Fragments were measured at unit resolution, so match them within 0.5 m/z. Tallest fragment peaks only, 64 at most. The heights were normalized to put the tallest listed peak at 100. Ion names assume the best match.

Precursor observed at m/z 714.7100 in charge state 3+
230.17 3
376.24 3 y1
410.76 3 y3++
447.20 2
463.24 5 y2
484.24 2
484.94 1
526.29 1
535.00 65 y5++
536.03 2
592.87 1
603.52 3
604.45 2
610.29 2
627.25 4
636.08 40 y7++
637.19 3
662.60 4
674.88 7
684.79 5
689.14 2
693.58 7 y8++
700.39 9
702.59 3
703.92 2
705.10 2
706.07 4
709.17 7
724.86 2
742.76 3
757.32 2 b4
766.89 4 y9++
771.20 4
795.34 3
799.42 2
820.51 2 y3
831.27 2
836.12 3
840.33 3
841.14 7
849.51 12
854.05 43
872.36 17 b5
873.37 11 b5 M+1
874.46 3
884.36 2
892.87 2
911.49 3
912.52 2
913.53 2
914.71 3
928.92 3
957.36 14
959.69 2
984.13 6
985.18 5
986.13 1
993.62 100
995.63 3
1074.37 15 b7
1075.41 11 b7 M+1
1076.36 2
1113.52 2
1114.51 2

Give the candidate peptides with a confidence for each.
[TMT6plex]-GC[Carbamidomethyl]YFDSDTFK[TMT6plex]SK[TMT6plex]
Confidence: near certain